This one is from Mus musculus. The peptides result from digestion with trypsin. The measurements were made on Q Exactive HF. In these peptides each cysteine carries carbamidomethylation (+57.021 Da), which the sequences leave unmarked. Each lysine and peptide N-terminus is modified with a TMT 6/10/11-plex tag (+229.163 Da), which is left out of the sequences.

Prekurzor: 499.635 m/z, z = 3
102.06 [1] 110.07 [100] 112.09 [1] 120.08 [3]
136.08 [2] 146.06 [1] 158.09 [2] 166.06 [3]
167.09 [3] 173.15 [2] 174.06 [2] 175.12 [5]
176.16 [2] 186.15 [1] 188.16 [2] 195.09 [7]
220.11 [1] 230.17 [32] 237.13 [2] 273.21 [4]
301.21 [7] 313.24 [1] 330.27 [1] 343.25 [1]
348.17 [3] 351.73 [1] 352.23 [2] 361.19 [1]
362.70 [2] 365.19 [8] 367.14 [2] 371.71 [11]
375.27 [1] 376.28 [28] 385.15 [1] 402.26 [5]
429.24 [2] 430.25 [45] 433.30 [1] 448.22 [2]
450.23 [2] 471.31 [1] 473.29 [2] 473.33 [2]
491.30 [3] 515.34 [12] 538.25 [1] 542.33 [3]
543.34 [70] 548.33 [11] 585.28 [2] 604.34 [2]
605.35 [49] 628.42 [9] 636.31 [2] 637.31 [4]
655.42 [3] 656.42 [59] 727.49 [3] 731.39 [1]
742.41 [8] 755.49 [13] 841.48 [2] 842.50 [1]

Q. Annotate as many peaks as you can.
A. 376.28: y1 +K, 491.30: y2 +D, 548.33: y3 +G, 605.35: y4 +G, 742.41: y5 +H, 371.71: y5²⁺, 301.21: b1 +A, 430.25: b2 +E, 543.34: b3 +L, 656.42: b4 +L, 755.49: b5 +V, 473.29: y2-H2O, 362.70: y5-H2O²⁺, 273.21: a1, 402.26: a2, 515.34: a3, 628.42: a4, 727.49: a5, 167.09: int. HG-CO, 195.09: int. HG, 237.13: int. VH, 367.14: int. HGGD, 102.06: immonium E, 110.07: immonium H, 230.17: cleaved tag

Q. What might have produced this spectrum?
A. AELLVHGGDK, confident

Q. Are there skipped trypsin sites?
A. None.